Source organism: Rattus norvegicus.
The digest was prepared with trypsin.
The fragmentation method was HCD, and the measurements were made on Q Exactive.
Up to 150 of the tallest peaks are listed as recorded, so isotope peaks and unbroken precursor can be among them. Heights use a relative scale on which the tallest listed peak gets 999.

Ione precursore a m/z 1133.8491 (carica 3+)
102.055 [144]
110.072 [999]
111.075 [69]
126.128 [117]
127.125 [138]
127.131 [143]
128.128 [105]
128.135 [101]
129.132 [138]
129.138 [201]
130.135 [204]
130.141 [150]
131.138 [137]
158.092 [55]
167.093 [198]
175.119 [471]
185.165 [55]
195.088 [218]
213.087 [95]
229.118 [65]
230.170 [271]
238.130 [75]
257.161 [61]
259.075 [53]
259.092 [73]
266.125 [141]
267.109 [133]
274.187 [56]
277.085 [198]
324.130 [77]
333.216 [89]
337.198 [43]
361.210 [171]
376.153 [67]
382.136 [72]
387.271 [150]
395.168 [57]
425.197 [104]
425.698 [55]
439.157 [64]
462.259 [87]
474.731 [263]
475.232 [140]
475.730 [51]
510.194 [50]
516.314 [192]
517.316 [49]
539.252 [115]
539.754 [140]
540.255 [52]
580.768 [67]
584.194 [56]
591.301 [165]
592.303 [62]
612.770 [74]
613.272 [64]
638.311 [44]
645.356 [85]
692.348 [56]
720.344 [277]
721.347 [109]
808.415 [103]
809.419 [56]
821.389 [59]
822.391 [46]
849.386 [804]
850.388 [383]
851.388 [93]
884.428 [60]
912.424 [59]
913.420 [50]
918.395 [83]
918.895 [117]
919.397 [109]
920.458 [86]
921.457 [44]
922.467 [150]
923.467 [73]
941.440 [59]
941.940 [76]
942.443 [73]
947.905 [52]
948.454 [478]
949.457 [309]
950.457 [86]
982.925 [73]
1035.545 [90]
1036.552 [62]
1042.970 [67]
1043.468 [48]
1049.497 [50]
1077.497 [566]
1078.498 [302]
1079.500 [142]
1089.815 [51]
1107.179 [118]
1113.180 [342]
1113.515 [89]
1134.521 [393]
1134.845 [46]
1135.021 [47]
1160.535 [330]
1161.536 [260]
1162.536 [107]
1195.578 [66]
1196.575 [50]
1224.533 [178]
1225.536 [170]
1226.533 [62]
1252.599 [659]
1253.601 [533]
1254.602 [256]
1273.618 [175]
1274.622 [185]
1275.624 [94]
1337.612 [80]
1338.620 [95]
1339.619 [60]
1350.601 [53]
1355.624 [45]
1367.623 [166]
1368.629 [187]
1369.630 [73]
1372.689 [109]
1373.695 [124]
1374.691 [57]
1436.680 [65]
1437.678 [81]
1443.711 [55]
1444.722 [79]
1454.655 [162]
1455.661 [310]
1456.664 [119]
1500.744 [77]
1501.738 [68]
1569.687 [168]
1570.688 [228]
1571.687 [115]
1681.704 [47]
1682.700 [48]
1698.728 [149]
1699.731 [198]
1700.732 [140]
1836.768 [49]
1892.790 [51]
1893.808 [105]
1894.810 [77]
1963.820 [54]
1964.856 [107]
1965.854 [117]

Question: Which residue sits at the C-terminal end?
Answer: Arginine, symbol R.

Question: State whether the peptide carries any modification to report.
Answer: Yes: a TMT 6/10/11-plex tag on the N-terminus, oxidation on M8, deamidation on N17 and carbamidomethylation on C19.

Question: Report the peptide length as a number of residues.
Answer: 27 residues long.

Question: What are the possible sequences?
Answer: [TMT6plex]-MTEEEVEM[Oxidation]LVAGHEDSN[Deamidated]GC[Carbamidomethyl]INYEELVR (prob. 99%)

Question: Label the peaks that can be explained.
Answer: 110.072 imm. H | 849.386 b5 | 1252.599 y10 | 1077.497 b7 | 1253.601 y10 isotope | 948.454 b6 | 175.119 y1 | 850.388 b5 isotope | 1160.535 b8-CH4SO | 949.457 b6 isotope | 1078.498 b7 isotope | 720.344 b4 | 230.170 whole tag | 1161.536 b8-CH4SO isotope | 1254.602 y10 2nd isotope | 1570.688 y13 isotope | 195.088 int. GH | 130.135 reporter | 129.138 reporter | 167.093 int. GH-CO | 1699.731 y14 isotope | 277.085 int. EM[Oxidation] | 516.314 y4 | 1368.629 y11 isotope | 1274.622 b9-CH4SO isotope | 1224.533 b8 | 1273.618 b9-CH4SO | 361.210 b1 | 1225.536 b8 isotope | 1569.687 y13 | 1367.623 y11 | 591.301 b3 | 1454.655 y12 | 922.467 y7 | 387.271 y3 | 130.141 reporter | 1698.728 y14 | 102.055 imm. E | 127.131 reporter | 1079.500 b7 2nd isotope | 266.125 int. AGH | 1700.732 y14 2nd isotope | 127.125 reporter | 129.132 reporter | 131.138 reporter | 267.109 int. HE | 1373.695 b10-CH4SO isotope | 918.895 y15(2+) isotope | 126.128 reporter | 1571.687 y13 2nd isotope | 1372.689 b10-CH4SO | 919.397 y15(2+) 2nd isotope | 721.347 b4 isotope | 1162.536 b8-CH4SO 2nd isotope | 128.128 reporter | 808.415 y6 | 128.135 reporter | 1338.620 b9 isotope | 1275.624 b9-CH4SO 2nd isotope | 851.388 b5 2nd isotope | 1035.545 y8 | 333.216 a1 | 462.259 b2 | 920.458 a6 | 950.457 b6 2nd isotope | 645.356 y5 | 918.395 y15(2+) | 1437.678 b10 isotope | 1337.612 b9 | 324.130 int. GHE | 1500.744 b12-CH4SO | 259.092 int. EE | 1369.630 y11 2nd isotope | 923.467 y7 isotope | 382.136 int. HED | 111.075 imm. H isotope | 1501.738 b12-CH4SO isotope | 376.153 int. VEM[Oxidation] | 1195.578 y9 | 229.118 int. EV | 1436.680 b10 | 439.157 int. GHED | 1226.533 b8 2nd isotope | 592.303 b3 isotope | 1036.552 y8 isotope | 257.161 y2-NH3 | 1339.619 b9 2nd isotope | 821.389 a5 | 395.168 int. AGHE | 1374.691 b10-CH4SO 2nd isotope | 274.187 y2 | 692.348 a4 | 809.419 y6 isotope | 158.092 y1-NH3 | 1350.601 y11-NH3 | 259.075 int. EM[Oxidation]-H2O | 1196.575 y9 isotope | 1049.497 a7 | 517.316 y4 isotope | 1682.700 y14-NH3 isotope | 1681.704 y14-NH3 | 822.391 a5 isotope | 921.457 a6 isotope

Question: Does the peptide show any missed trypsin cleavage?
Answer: Count: 0.

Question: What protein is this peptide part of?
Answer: RCG42490, isoform CRA_d (rCG_42490, A6KSD5), residues 134 to 160.

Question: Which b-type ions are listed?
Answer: b1, b2, b3, b4, b5, b6, b7, b8, b9 and b10.